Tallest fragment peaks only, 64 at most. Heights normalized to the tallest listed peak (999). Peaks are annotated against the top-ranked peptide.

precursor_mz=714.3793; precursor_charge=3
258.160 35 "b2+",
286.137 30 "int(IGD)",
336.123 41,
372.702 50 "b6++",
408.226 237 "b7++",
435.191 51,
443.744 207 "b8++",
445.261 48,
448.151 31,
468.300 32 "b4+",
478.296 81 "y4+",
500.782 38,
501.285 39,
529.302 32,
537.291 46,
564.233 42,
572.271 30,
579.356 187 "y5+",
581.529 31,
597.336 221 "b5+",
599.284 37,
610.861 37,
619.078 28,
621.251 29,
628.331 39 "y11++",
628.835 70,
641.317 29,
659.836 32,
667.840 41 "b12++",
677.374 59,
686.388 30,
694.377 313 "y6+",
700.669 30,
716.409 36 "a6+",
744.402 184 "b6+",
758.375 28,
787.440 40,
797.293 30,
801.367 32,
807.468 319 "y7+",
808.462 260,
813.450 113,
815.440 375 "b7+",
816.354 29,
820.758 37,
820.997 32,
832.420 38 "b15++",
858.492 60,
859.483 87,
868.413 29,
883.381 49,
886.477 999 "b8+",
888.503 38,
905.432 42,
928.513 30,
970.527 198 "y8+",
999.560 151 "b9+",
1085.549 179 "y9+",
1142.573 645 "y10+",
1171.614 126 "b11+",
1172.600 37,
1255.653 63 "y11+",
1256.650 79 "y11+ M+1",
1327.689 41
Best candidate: TRPLEFAAIGDYLDTFALK, probability 99%
Modified residues: none; Chemical formula: C100H153N23O29; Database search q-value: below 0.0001; Protein match: Sorting nexin-30 (SNX30, Q5VWJ9); Organism: Homo sapiens; Order not fixed by the main ion series: T1-R2, P3-L4, F16-K19

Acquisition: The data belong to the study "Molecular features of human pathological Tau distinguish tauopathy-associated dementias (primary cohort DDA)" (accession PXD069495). The analysed material came from Homo sapiens. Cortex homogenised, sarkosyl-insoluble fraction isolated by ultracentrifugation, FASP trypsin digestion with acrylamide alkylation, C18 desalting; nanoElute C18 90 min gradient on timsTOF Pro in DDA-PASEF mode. Sample details: material: cerebral cortex; clinical group: chronic traumatic encephalopathy; extract: sarkosyl-insoluble fraction. The protease used was trypsin. The instrument in this experiment was timsTOF Pro.